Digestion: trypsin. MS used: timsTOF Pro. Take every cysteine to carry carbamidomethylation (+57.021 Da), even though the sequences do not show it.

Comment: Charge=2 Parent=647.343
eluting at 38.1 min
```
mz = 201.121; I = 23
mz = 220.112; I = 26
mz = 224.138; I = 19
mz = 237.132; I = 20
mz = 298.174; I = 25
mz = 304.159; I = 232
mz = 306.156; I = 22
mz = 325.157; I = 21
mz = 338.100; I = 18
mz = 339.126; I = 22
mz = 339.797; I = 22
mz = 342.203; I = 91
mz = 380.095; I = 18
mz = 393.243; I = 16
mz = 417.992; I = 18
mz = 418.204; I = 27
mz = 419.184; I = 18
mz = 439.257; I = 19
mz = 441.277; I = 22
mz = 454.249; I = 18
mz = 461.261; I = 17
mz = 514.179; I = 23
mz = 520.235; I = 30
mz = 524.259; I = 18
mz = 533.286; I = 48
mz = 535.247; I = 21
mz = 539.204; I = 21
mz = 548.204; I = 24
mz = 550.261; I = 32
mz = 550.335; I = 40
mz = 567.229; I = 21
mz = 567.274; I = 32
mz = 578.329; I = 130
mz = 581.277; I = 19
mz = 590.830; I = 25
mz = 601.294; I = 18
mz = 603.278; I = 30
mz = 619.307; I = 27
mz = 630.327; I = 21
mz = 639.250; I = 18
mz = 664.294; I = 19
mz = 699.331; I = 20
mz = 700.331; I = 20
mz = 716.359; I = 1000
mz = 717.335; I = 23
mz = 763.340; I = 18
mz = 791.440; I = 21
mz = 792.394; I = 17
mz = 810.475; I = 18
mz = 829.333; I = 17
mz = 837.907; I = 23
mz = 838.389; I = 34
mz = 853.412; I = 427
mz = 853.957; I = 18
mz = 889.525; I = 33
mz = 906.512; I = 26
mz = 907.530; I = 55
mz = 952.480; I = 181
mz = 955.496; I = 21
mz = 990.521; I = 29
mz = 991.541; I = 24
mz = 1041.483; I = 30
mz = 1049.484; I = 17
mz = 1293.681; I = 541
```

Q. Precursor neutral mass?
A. The expression (m/z − 1.00728) × 2 evaluates to 1292.671 Da.

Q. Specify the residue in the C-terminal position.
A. Arginine, i.e. R.

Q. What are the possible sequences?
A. DLLVHPVTDER (confident, 99%)

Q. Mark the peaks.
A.
304.159: y2
419.184: y3
520.235: y4
619.307: y5
716.359: y6
853.412: y7
952.480: y8
533.286: y9++
342.203: b3
441.277: b4
578.329: b5
990.521: b9
601.294: y5-H2O
699.331: y6-NH3
418.204: y7-H2O++
201.121: a2
550.335: a5
1293.681: precursor
237.132: internal VH
298.174: internal PVT

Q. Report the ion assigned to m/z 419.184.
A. The peak at m/z 419.184 is y3: the last 3 residues (DER), charge 1+.

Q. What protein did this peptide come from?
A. Neutral alpha-glucosidase AB (ganaba, A0A8C7WJ07, Oncorhynchus mykiss), residues 753 to 763 (shared; other genes: 1).

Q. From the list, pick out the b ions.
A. b3, b4, b5 and b9.

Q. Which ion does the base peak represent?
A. Assignment for m/z 716.359: y6, i.e. the last 6 residues (PVTDER), charge 1+.